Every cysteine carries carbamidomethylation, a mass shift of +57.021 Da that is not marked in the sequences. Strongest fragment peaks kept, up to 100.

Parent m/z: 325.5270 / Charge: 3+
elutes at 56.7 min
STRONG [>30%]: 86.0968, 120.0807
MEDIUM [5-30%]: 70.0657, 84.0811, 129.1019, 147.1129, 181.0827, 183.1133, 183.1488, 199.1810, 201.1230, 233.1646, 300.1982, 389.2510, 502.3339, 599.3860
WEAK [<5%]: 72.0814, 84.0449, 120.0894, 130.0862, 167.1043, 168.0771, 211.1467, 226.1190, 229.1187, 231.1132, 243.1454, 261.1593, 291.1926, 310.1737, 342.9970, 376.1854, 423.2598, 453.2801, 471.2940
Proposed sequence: FLDPINKK - 0.99
Modified residues: none | Chemical formula: C46H75N11O12 | Calculated mass: 973.5597 Da | Precursor mass error: -0.5 ppm | Share of listed intensity explained: 79% | Backbone bonds with an ion: 5 of 7 | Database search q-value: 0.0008 | Protein match: 60S ribosomal protein L27, putative (PBANKA_1324400, A0A509APY8)
Peak labels:
| m/z | ion |
|---|---|
| 147.1129 | y1 |
| 389.2510 | y3 |
| 502.3339 | y4 |
| 599.3860 | y5 |
| 300.1982 | y5++ |
| 261.1593 | b2 |
| 376.1854 | b3 |
| 129.1019 | y1-H2O |
| 130.0862 | y1-NH3 |
| 243.1454 | b2-H2O |
| 233.1646 | a2 |
| 201.1230 | internal-LD-CO |
| 229.1187 | internal-LD |
| 453.2801 | internal-PINK |
| 70.0657 | imm. P |
| 84.0811 | imm. K-NH3 |
| 86.0968 | imm. L/I |
| 120.0807 | imm. F |

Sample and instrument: Enzymatic digestion was performed using trypsin. Mass spectrometer used: Q Exactive Plus.